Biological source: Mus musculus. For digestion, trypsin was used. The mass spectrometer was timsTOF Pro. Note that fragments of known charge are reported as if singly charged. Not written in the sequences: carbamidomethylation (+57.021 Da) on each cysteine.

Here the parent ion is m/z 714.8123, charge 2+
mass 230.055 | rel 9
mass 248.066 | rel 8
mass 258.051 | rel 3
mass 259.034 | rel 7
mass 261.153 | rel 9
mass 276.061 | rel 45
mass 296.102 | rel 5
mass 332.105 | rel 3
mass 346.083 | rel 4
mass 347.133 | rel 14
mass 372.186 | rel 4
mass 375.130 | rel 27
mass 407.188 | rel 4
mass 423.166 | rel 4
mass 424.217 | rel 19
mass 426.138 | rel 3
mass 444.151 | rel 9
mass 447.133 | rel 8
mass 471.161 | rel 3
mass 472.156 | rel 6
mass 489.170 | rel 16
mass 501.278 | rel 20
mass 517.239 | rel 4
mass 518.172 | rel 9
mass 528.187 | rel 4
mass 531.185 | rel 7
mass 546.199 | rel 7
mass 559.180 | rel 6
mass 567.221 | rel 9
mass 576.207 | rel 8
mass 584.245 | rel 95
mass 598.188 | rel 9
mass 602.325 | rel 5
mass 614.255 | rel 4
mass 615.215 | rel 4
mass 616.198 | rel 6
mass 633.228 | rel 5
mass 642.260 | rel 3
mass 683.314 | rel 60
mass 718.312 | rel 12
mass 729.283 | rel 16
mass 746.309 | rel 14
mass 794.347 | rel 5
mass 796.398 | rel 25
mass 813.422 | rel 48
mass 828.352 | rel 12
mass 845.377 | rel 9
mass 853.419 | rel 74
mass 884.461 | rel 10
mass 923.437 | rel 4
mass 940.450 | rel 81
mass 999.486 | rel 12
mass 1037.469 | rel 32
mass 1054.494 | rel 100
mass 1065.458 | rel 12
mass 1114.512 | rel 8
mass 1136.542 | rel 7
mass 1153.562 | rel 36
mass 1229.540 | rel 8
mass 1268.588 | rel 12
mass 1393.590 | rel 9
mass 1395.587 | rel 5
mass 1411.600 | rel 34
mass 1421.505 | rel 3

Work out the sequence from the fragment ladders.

Precursor record: m/z 714.8123 | charge 2+ | neutral mass 1427.610 Da.

y ladder, starting at 19.018 for water plus a proton, read from the C-terminus:
y2 261.153: +242.135 = possibly E + L/I, or K + N
y3 424.217: +163.064 = Y
y4 584.245: +160.028 = C(+57.02)
y5 683.314: +99.069 = V
y6 796.398: +113.084 = L/I
y7 853.419: +57.021 = G
y8 940.450: +87.031 = S
y9 1054.494: +114.044 = N
y10 1153.562: +99.068 = V
y11 1268.588: +115.026 = D
Interval from the last y ion to the full peptide (MH+): 160.03 = C(+57.02)

The b-ion series, read from the N-terminus, with a start of 1.007 (one proton):
b2 276.061: +275.054 = possibly C(+57.02) + D
b3 375.130: +99.069 = V
b4 489.170: +114.040 = N
b5 576.207: +87.037 = S
b6 633.228: +57.021 = G
b7 746.309: +113.081 = L/I
b8 845.377: +99.068 = V

These singly charged ions give only part of the sequence: CDVNSGLVCY(242.135 Da). Leu and Ile weigh the same, so both are written L.

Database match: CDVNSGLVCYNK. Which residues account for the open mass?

242.135 Da is NK, whose residues add up to 242.138.
Calculated mass 1427.617 Da; observed 1427.610 Da.

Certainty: confident
Marked peaks: y9 1054.494, y4 584.245, y8 940.450, y7 853.419, y5 683.314, b2 276.061, y10 1153.562, y9-17 1037.469, b3 375.130, y6 796.398, y3 424.217, b4 489.170, b7-17 729.283, b7 746.309, a3 347.133, a7 718.312, y11 1268.588, b8-17 828.352, y4-17 567.221, b8 845.377, y2 261.153, a2 248.066, b5 576.207, y10-17 1136.542, b6-17 616.198, b5-17 559.180, b6 633.228, b6-18 615.215, internal NSGL 372.186, y3-17 407.188, internal VCY 423.166, b4-18 471.161, b2-18 258.051